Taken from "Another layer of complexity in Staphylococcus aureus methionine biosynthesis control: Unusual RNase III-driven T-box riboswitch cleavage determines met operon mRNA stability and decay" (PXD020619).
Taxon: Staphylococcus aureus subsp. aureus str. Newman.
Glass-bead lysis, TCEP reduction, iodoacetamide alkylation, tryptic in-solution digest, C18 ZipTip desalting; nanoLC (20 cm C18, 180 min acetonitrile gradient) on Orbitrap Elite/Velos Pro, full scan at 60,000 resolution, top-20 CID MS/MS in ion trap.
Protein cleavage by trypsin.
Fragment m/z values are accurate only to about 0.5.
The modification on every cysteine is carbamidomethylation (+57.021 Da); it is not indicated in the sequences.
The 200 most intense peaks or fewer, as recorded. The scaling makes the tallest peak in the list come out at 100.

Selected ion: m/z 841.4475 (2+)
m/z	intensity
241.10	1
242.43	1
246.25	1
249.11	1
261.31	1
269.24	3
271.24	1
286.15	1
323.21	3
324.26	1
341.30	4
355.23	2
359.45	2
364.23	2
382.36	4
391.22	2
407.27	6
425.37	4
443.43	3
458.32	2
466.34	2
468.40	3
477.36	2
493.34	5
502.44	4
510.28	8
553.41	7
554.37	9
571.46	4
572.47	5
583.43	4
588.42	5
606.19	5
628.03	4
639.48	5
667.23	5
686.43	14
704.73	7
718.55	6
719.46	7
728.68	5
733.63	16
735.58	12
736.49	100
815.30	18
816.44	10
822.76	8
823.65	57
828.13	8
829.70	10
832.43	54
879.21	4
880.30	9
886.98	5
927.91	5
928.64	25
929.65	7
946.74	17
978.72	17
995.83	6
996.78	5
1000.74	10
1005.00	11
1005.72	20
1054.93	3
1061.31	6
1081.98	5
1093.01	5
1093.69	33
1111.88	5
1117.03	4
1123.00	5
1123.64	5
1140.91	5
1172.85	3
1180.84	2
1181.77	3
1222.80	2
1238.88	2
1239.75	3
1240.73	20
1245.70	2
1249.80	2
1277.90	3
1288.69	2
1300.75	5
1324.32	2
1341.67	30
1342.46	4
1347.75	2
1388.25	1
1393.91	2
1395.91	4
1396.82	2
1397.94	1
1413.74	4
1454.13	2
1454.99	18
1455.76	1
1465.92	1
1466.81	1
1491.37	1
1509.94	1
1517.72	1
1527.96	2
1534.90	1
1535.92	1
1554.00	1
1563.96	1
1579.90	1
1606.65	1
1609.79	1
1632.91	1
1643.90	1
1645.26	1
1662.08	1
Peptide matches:
1. QVITFDELPEQLNK(+8.01) (confidence 0.99)
Formula: C69[13C]6H120N16[15N]2O25 | Calculated monoisotopic mass: 1680.8814 Da | Precursor error: -0.6 ppm | Share of listed intensity explained: 52% | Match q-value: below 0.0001 | Protein's organism: Staphylococcus aureus
Ion assignments: 269.24 = y2, 382.36 = y3, 510.28 = y4, 639.48 = y5, 736.49 = y6, 978.72 = y8, 1093.69 = y9, 1240.73 = y10, 1341.67 = y11, 1454.99 = y12, 341.30 = b3, 946.74 = b8, 1172.85 = b10, 1300.75 = b11, 1413.74 = b12, 1527.96 = b13, 493.34 = y4-NH3, 718.55 = y6-H2O, 323.21 = b3-H2O, 571.46 = b5-H2O, 572.47 = b5-NH3, 686.43 = b6-H2O, 815.30 = b7-H2O, 928.64 = b8-H2O, 1395.91 = b12-H2O, 832.43 = parent-H2O 2+